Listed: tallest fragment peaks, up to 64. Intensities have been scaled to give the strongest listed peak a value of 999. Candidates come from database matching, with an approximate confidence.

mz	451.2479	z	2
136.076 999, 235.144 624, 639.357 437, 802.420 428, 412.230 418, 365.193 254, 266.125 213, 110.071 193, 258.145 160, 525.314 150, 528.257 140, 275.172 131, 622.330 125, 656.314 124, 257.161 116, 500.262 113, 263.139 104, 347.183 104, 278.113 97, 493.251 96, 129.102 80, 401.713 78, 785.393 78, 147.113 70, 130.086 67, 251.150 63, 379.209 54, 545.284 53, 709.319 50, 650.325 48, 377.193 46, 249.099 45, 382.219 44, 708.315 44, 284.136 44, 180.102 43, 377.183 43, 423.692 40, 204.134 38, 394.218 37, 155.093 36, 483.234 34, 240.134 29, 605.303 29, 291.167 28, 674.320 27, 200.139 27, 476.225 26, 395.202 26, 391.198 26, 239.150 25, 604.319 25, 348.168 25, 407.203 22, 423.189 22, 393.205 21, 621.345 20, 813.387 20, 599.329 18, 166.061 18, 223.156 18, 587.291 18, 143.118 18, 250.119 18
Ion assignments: {"136.076": "imm(Y)", "235.144": "a2", "639.357": "y5", "802.420": "y6", "412.230": "y3", "365.193": "internal-NLH", "266.125": "internal-HQ", "110.071": "imm(H)", "258.145": "y2-NH3", "525.314": "y4", "528.257": "internal-YNLH", "275.172": "y2", "622.330": "y5-NH3", "257.161": "y2-H2O", "263.139": "b2", "278.113": "internal-YN", "493.251": "internal-NLHQ", "129.102": "y1-H2O", "401.713": "y6^2+", "785.393": "y6-NH3", "147.113": "y1", "130.086": "y1-NH3", "251.150": "internal-LH", "379.209": "internal-LHQ", "377.183": "b3", "394.218": "y3-H2O", "395.202": "y3-NH3", "391.198": "internal-YNL", "393.205": "y6-NH3^2+", "223.156": "internal-LH-CO", "250.119": "internal-YN-CO"}
Peptide: VYNLHQK
Posterior probability: 99%
Formula: C41H64N12O11; Error: -0.6 ppm; Explained intensity: 80%; Protein's organism: Homo sapiens; Neutral mass: 900.481 Da; Residues the ladder does not order: none

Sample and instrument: The sample under study is from Homo sapiens. Experimental condition: clinical group: histologically normal; time: adult; material: testis; extract: basic reversed-phase peptide fractionation; method: basic reversed-phase fractionation, LTQ Orbitrap Elite; fraction: 06. The digestion used trypsin. The method of fragmentation was HCD.